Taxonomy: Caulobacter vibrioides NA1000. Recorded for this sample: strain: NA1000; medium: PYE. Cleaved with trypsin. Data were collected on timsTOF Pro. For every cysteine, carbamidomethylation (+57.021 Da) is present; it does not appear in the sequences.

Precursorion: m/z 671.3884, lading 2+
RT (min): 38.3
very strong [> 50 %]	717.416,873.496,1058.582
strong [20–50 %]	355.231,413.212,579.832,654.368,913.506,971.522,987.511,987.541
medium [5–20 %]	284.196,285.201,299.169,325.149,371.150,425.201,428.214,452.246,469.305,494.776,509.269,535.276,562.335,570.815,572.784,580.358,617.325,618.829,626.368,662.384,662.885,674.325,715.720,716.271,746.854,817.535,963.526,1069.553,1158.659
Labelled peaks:
b3	284.196
b4	355.231
b5-NH3	452.246
b6-NH3	509.269
y12-NH3++	570.815
precursor-H2O++	662.384
precursor-NH3++	662.885
y7	717.416
y9	873.496
b11-H2O	963.526
y10	987.541
y11	1058.582
Hits:
1) ALVANGVADGLTLK	0.90
Calculated monoisotopic mass: 1340.7664 Da
Error: -3.1 ppm
From protein: histidine kinase (CCNA_01814, A0A0H3C7H1)
Position in protein: 216-229
Order taken from the database: A1-V3, G6-V7, A8-K14